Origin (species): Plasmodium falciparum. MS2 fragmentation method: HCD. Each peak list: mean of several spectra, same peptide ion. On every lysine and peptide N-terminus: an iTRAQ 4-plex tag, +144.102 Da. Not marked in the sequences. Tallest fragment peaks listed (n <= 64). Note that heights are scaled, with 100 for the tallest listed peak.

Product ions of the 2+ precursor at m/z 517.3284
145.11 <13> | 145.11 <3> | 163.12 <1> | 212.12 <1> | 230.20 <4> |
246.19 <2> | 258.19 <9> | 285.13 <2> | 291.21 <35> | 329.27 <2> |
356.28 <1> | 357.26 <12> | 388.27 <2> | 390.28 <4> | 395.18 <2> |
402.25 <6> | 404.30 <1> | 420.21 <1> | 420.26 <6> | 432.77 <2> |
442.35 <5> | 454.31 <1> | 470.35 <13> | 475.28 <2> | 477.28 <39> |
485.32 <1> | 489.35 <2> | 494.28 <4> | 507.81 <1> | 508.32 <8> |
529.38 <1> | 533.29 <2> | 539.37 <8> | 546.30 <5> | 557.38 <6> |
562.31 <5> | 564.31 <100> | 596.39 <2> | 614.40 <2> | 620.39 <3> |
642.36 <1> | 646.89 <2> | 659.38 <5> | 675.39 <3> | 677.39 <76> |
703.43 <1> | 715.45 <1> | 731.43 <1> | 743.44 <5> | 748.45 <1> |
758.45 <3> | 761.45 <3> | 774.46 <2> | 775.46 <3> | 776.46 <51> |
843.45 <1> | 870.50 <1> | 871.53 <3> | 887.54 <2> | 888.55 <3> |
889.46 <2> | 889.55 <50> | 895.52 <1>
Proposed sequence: LVLSGEK (0.99)
Modified residues: only the fixed ones
Chemical formula: C41[13C]6H84N10[15N]2O13
Share of listed intensity explained: 77%
Bond coverage: 6 of 6
Peak identities: 145.11 tag ion; 230.20 a_1; 258.19 b_1; 291.21 y_1; 329.27 a_2; 357.26 b_2; 402.25 y_2-H2O; 420.26 y_2; 442.35 a_3; 470.35 b_3; 477.28 y_3; 508.32 p-H2O^2; 529.38 a_4; 539.37 b_4-H2O; 546.30 y_4-H2O; 557.38 b_4; 564.31 y_4; 596.39 b_5-H2O; 614.40 b_5; 659.38 y_5-H2O; 677.39 y_5; 715.45 a_6; 743.44 b_6; 758.45 y_6-H2O; 776.46 y_6